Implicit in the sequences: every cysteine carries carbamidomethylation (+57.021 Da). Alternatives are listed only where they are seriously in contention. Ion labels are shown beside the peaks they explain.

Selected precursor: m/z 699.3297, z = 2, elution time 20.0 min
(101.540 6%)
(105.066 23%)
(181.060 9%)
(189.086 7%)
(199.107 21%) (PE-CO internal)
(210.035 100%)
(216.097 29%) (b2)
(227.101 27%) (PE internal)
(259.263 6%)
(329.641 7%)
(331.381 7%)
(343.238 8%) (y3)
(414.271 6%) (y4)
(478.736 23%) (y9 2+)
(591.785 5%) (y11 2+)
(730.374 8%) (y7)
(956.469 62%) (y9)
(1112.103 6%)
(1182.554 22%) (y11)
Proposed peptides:
1) SQPEPESNDAPVK 90%
Modifications: none
Molecular formula: C58H92N16O24
Calculated mass: 1396.6470 Da
Share of listed intensity explained: 55%
Source protein: Protein disulfide-isomerase 2 (pdi2, Q54EN4)
Position in protein: 367-379
Protein's organism: Dictyostelium discoideum
Precursor neutral mass: 1396.645 Da
Order not shown by the fragments: S1-Q2, P3-E4, P5-E6, S7-D9, P11-K13

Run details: Sampled organism(s): Dictyostelium discoideum. Sample details: material: culture supernatant (secretome); treatment: starvation; time: 6 h; medium: phosphate buffer-sorbitol with 100 µM CaCl2. The proteins had been digested by trypsin. Run on Q Exactive.